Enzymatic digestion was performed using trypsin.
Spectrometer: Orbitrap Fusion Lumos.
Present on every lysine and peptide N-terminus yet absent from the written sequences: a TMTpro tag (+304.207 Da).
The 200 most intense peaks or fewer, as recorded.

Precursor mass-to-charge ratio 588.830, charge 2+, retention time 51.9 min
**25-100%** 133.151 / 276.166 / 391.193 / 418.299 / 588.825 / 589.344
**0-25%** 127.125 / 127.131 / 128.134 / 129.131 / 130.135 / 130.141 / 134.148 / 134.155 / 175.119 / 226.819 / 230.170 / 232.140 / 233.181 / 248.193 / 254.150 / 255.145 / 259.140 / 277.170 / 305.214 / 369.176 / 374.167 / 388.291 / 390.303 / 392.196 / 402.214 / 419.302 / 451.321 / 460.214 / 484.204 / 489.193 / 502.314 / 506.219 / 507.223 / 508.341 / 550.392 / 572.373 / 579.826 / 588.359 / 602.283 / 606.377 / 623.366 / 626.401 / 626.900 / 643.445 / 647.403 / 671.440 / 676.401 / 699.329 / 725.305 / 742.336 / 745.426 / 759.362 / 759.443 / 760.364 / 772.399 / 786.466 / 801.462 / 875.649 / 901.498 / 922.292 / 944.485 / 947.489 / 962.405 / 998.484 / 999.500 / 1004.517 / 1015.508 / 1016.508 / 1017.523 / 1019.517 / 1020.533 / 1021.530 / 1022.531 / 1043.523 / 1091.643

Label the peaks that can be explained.
y1 +R	175.119
y2 +T	276.166
y3 +D	391.193
y4 +N[Deamidated]	506.219
y7 +PGV	759.362
b1 +L	418.299
b3 +PG	572.373
b4 +V	671.440
b5 +N[Deamidated]	786.466
b6 +D	901.498
y2-NH3	259.140
y3-NH3	374.167
y4-NH3	489.193
y7-NH3	742.336
a1	390.303
a4	643.445
p-H2O++	579.826
int PGV	254.150
int PGVN[Deamidated]	369.176
int PGVN[Deamidated]D	484.204
tag ion	305.214
reporter ion	127.125
reporter ion	127.131
reporter ion	128.134
reporter ion	129.131
reporter ion	130.135
reporter ion	130.141
reporter ion	133.151
reporter ion	134.148
reporter ion	134.155
y2 isotope	277.170
y3 isotope	392.196
b1 isotope	419.302
y4 isotope	507.223
y7 isotope	760.364

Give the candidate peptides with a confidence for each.
LPGVN[Deamidated]DTR
ID confidence: 99%